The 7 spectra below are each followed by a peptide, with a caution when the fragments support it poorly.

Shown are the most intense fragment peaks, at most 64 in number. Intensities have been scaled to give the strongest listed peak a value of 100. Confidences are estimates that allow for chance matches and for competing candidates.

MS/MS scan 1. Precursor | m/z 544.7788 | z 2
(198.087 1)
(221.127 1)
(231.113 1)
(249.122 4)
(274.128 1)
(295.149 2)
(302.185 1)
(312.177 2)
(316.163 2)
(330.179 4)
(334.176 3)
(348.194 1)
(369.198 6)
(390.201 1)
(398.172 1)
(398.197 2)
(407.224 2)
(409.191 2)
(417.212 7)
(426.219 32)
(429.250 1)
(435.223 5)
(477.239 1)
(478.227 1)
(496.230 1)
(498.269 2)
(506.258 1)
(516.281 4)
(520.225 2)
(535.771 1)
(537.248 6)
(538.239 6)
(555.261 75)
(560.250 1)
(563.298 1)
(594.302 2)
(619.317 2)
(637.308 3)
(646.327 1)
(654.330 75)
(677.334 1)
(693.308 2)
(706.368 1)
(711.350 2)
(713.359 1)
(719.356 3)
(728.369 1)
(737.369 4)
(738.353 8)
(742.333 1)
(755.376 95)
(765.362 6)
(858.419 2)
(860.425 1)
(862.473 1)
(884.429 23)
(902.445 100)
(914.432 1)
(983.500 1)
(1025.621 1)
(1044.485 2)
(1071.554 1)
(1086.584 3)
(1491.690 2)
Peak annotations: y2 +HR 312.177, y3 +G 369.198, y4 +G 426.219, y5 +E 555.261, y6 +V 654.330, y7 +T 755.376, y8 +F 902.445, b3 +SVF 334.176, b4 +T 435.223, b9 914.432, y2-NH3 295.149, y4-NH3 409.191, y5-H2O 537.248, y5-NH3 538.239, y6-NH3 637.308, y7-H2O 737.369, y7-NH3 738.353, y8-H2O 884.429, y9-H2O 983.500, b3-H2O 316.163, b4-H2O 417.212, b5-H2O 516.281, parent-H2O²⁺ 535.771, FT-CO internal 221.127, FT-H2O internal 231.113, FT internal 249.122, VFT-H2O internal 330.179, VFT internal 348.194
Proposed sequence: SVFTVEGGHR (99%)
Matched intensity: 89%; Species: Mus musculus

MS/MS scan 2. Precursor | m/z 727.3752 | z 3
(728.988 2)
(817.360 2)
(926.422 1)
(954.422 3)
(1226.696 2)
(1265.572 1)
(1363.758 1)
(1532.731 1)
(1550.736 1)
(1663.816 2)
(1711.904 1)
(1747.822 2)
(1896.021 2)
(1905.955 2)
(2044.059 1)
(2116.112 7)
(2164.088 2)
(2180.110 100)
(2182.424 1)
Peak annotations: y11 1226.696, y12 +H 1363.758, y15 +AYN 1711.904, y17 +AI 1896.021, b7 817.360, b8 +H 954.422, b11 +PDV 1265.572, b14 +VSV 1550.736, b15 +I 1663.816, b17 +LE 1905.955, b14-H2O 1532.731, a8 926.422, parent 2180.110
Proposed sequence: HM[Oxidation]AIAYNHPDVVSVILEQK (85%); alternatively other (15%)
Matched intensity: 88%; Species: Mus musculus

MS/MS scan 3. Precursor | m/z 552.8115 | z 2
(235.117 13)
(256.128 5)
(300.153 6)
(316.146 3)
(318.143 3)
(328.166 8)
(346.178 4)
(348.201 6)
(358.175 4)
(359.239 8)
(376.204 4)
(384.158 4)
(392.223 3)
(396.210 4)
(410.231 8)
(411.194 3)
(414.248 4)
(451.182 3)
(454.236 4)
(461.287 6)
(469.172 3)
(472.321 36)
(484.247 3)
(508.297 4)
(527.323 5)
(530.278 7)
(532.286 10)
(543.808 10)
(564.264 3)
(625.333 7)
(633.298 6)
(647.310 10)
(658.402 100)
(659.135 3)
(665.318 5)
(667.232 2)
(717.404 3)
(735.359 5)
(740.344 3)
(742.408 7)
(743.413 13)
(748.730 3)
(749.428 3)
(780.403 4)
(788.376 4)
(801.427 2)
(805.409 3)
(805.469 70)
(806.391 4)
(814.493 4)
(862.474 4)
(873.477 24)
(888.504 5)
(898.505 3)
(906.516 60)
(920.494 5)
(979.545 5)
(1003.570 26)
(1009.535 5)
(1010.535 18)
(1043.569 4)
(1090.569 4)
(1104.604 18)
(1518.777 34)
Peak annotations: y3 +LAR 359.239, y4 +I 472.321, y5 +W 658.402, y6 +F 805.469, y7 +T 906.516, y8 +P 1003.570, b3 +TPT 300.153, b5 +FW 633.298, y7-H2O 888.504, parent-H2O²⁺ 543.808
Proposed sequence: TPTFWILAR (99%)
Matched intensity: 49%; Species: Mus musculus

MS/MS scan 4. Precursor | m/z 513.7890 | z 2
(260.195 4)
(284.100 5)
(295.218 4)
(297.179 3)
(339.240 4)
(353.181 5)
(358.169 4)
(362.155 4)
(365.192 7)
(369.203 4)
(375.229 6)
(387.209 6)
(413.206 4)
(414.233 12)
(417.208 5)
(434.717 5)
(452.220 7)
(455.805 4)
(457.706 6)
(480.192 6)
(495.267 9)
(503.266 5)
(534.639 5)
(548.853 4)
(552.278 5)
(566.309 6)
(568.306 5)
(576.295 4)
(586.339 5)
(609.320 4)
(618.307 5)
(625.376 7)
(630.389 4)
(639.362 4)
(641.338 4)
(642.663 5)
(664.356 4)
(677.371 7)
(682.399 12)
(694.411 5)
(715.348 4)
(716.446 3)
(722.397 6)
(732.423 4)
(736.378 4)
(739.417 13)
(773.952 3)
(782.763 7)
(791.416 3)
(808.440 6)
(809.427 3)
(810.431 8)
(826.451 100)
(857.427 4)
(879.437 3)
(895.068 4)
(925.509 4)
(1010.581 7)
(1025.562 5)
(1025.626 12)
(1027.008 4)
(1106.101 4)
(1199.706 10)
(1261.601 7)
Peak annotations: y3 +ISR 375.229, y5 +IH 625.376, y6 +G 682.399, y7 +G 739.417, y8 +S 826.451, y9 +V 925.509, y4-NH3 495.267, y7-NH3 722.397, y8-H2O 808.440, y8-NH3 809.427, GGIH internal 365.192
Proposed sequence: TVSGGIHISR (99%)
Matched intensity: 39%; Species: Mus musculus

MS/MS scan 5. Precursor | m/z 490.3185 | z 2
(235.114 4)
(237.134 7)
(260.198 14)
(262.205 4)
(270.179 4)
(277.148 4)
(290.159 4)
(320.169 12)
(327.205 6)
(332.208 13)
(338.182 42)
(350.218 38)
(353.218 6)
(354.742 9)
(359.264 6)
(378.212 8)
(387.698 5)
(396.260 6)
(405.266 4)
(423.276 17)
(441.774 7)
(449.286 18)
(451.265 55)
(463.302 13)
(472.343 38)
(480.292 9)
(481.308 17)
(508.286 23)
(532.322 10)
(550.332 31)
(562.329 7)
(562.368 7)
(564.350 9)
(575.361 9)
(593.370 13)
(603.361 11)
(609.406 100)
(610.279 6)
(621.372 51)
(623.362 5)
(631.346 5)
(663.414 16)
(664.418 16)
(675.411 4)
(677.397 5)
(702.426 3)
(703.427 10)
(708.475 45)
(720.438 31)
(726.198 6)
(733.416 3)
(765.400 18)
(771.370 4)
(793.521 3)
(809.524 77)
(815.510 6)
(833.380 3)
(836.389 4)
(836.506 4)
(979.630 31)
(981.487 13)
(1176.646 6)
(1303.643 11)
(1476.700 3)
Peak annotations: y2 +IK 260.198, y3 +V 359.264, y4 +L 472.343, y5 +H 609.406, y6 +V 708.475, y6²⁺ 354.742, y7 +T 809.524, y7²⁺ 405.266, b5 508.286, b6 +L 621.372, b7 +V 720.438, y7-H2O²⁺ 396.260, b4-H2O 353.218, b6-H2O 603.361, b7-H2O 702.426, b8-H2O 815.510, a5 480.292, parent-H2O²⁺ 481.308, parent 979.630, VH internal 237.134, TVH-H2O internal 320.169, TVH internal 338.182, VHL internal 350.218, VHLV internal 449.286, LTVH internal 451.265, HLVI internal 463.302
Proposed sequence: GLTVHLVIK (99%)
Matched intensity: 69%

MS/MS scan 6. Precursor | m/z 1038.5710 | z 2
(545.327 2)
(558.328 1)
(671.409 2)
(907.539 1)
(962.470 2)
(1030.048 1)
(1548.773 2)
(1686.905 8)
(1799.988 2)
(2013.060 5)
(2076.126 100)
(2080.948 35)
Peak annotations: y14 1686.905, y15 +L 1799.988, b5 558.328, b6 +I 671.409, b8 +VH 907.539, parent 2076.126
Proposed sequence: YLLPAIVHINHQPYLER (90%)
Matched intensity: 71%; Species: Mus musculus

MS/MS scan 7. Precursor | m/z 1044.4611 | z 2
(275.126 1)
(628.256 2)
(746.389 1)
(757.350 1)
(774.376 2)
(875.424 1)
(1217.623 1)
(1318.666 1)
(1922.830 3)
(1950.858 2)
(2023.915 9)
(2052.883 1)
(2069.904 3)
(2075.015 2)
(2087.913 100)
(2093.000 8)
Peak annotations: y17 1950.858, b2 +HH 275.126, b5 +HTD 628.256, b17 1922.830, parent 2087.913
Proposed sequence: HHHTDGAYFGTGFPHM[Oxidation]LF (55%); alternatively other (45%)

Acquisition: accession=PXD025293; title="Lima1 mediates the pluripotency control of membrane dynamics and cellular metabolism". Source species: Mus musculus. Protease used: trypsin. Measurements were performed with timsTOF Pro as the instrument. Fragment peaks have been charge-reduced to 1+ wherever their charge could be determined.